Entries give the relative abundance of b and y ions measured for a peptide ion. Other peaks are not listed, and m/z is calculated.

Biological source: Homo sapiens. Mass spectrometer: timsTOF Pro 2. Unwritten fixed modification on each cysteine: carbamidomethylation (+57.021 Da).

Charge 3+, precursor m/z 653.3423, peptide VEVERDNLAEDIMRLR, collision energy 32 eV
229.118: 2554 (b2)
328.187: 6914 (b3)
344.718: 6489 (y5^2)
402.231: 10000 (y6^2)
457.229: 2234 (b4)
502.271: 8726 (y8^2)
575.345: 1064 (y4)
615.835: 5000 (y10^2)
635.799: 4788 (b11^2)
673.348: 1277 (y11^2)
688.429: 1064 (y5)
728.357: 1170 (b6)
803.456: 2554 (y6)
842.400: 2234 (b7)
892.454: 2766 (b15^2)
932.498: 3618 (y7)
955.484: 2979 (b8)
1026.521: 2659 (b9)
1155.564: 2234 (b10)
1270.591: 1064 (b11)

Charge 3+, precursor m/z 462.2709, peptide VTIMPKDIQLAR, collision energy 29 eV
246.156: 734 (y2)
358.208: 299 (y6^2)
359.240: 2744 (y3)
422.256: 2637 (y7^2)
445.248: 1141 (b4)
470.782: 8179 (y8^2)
487.299: 4565 (y4)
536.303: 3696 (y9^2)
542.301: 734 (b5)
600.383: 10000 (y5)
670.396: 625 (b6)
715.410: 5786 (y6)
843.505: 2827 (y7)
940.557: 5679 (y8)
1071.598: 1576 (y9)
1184.682: 1332 (y10)

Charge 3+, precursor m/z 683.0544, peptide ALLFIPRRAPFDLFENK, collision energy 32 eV
261.156: 2559 (y2)
298.213: 4534 (b3)
390.198: 3721 (y3)
445.281: 2908 (b4)
484.314: 1163 (b8^2)
519.832: 3838 (b9^2)
537.267: 8604 (y4)
641.893: 1511 (b11^2)
650.351: 1744 (y5)
699.406: 3372 (b12^2)
755.948: 4302 (b13^2)
801.941: 8140 (y13^2)
829.482: 6279 (b14^2)
894.004: 9419 (b15^2)
932.017: 2673 (y15^2)
951.025: 10000 (b16^2)
967.620: 1511 (b8)

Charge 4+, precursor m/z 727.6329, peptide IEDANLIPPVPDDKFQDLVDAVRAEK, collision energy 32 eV
337.203: 8677 (y6^2)
358.161: 3494 (b3)
429.198: 4939 (b4)
543.241: 8315 (b5)
602.362: 5181 (y5)
656.325: 3132 (b6)
673.399: 1326 (y6)
769.409: 5181 (b7)
788.426: 3252 (y7)
923.471: 8315 (y16^2)
1021.531: 6748 (y18^2)
1070.058: 10000 (y19^2)
1115.605: 1205 (y10)

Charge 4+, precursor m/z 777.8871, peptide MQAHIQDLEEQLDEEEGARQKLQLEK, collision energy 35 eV
260.106: 4260 (b2)
389.239: 5464 (y3)
412.690: 7778 (b7^2)
468.202: 6479 (b4)
469.232: 2037 (b8^2)
517.298: 926 (y4)
533.753: 10000 (b9^2)
581.286: 4814 (b5)
585.851: 6665 (y10^2)
598.274: 4536 (b10^2)
650.373: 4260 (y11^2)
662.304: 4907 (b11^2)
709.345: 3611 (b6)
714.894: 2593 (y12^2)
758.477: 2130 (y6)
779.415: 4353 (y13^2)
824.372: 3333 (b7)
836.929: 5557 (y14^2)
886.536: 3240 (y7)
893.471: 5186 (y15^2)
937.456: 3611 (b8)
957.500: 5742 (y16^2)
1022.021: 3518 (y17^2)
1066.499: 3704 (b9)
1086.543: 5000 (y18^2)
1170.695: 926 (y10)
1195.541: 926 (b10)
1200.598: 4260 (y20^2)
1323.600: 2500 (b11)